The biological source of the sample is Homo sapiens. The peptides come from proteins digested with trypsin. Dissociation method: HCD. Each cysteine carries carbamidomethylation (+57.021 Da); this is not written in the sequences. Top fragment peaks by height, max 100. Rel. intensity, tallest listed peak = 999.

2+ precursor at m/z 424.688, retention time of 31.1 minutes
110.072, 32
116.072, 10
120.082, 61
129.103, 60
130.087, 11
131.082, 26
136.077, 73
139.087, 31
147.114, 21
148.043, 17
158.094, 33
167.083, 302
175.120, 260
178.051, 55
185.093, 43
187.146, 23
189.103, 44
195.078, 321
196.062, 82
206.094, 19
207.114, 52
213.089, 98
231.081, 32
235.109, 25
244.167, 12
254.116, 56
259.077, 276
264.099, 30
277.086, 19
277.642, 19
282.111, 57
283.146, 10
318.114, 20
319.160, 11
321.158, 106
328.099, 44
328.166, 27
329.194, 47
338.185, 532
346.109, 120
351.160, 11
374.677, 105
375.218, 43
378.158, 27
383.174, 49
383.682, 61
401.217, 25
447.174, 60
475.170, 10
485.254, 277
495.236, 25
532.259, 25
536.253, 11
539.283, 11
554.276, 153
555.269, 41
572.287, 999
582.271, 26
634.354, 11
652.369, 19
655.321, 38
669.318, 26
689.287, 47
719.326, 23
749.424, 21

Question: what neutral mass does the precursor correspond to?
Multiplying (m/z − 1.00728) by 2 gives a neutral mass of 847.361 Da.

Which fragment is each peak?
{"imm F": 120.082, "imm Y": 136.077, "y1-NH3": 158.094, "y1": 175.120, "internal SF-CO": 207.114, "b2-CH4SO": 213.089, "internal SF": 235.109, "b2-H2O": 259.077, "b2": 277.086, "y4-H2O^2": 277.642, "y2-NH3": 321.158, "y2": 338.185, "b3-H2O": 346.109, "y5-H2O^2": 351.160, "y3": 485.254, "y4-H2O": 554.276, "y4": 572.287, "y5-CH4SO": 655.321, "y5": 719.326}

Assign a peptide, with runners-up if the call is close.
EM(+15.99)SFYR
Est. probability: 99%
Also possible: none found